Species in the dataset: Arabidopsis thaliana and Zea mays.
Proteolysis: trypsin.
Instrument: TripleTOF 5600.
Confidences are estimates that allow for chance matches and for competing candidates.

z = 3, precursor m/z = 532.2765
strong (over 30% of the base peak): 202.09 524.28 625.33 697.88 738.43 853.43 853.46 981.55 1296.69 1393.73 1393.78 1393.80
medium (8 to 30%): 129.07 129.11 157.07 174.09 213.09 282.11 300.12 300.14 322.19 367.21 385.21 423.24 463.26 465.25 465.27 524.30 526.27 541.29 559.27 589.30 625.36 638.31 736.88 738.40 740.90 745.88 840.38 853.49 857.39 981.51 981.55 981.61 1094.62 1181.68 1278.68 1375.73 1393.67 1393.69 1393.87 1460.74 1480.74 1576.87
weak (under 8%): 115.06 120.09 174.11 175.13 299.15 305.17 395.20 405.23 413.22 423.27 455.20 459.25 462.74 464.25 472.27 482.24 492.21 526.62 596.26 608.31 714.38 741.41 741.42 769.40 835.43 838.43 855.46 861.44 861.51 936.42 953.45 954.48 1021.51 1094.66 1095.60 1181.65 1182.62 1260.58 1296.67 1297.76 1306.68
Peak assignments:
m/z 175.13: y1
m/z 322.19: y2
m/z 423.24: y3
m/z 524.28: y4
m/z 625.33: y5
m/z 738.43: y6
m/z 853.43: y7
m/z 981.55: y8
m/z 1094.62: y9
m/z 1181.65: y10
m/z 1296.67: y11
m/z 1393.73: y12
m/z 465.25: y12+++
m/z 1480.74: y13
m/z 740.90: y13++
m/z 202.09: b2
m/z 857.39: b8
m/z 305.17: y2-NH3
m/z 405.23: y3-H2O
m/z 608.31: y5-NH3
m/z 835.43: y7-H2O
m/z 1278.68: y11-H2O
m/z 1375.73: y12-H2O
m/z 282.11: b3-NH3
m/z 596.26: b6-H2O
m/z 840.38: b8-NH3
m/z 953.45: b9-NH3
m/z 174.09: a2
m/z 526.27: precursor-H2O+++
m/z 526.62: precursor-NH3+++
m/z 213.09: internal-PD
m/z 300.12: internal-SPD
m/z 541.29: internal-PDSIK
m/z 741.41: y13++ isotope
Proposed peptides:
1. NSPDSIKDITTTFR | confident
Modified residues: none
Monoisotopic mass: 1593.7999 Da
Share of listed intensity explained: 50%
Bond coverage: 13 of 13
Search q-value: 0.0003
Residues the ladder does not order: none